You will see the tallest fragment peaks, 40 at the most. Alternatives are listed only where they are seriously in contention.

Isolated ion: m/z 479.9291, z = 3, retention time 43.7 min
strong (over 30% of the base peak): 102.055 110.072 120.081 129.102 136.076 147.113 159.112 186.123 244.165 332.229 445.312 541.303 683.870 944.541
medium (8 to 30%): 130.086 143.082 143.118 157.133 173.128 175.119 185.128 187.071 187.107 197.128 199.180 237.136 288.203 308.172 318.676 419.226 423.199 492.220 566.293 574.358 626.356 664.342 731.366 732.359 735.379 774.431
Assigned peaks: imm E at 102.06 | imm H at 110.07 | y1-H2O at 129.10 | y1-NH3 at 130.09 | y1 at 147.11 | int LA-CO at 157.13 | int LA at 185.13 | int GK at 186.12 | b2 at 187.07 | int VH at 237.14 | int AVH at 308.17 | y3 at 332.23 | int N(+0.98)AVH at 423.20 | y4 at 445.31 | y10^2 at 541.30 | y5 at 574.36 | y12^2 at 626.36 | b7 at 664.34 | y13^2 at 683.87 | b8 at 735.38 | y7 at 774.43 | y9 at 944.54
Interpretation: AN(+0.98)AVHGLAEEIGKK [0.99]
Modified residues: deamidation on N2 | Monoisotopic mass: 1436.7623 Da | Intensity explained: 66% | Bond coverage: 10 of 13 | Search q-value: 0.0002 | Source protein: Putative RNA-binding protein Alsin2 (Alsin2, Q9VVI1) | Position in protein: 128-141 | Observed mass: 1436.765 Da | Order not fixed by the main ion series: A3-V4, G6-L7, G12-K13

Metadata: The sample under study is from Drosophila melanogaster. The proteins underwent trypsin digestion. Fragmentation was carried out by HCD, with Q Exactive as the instrument.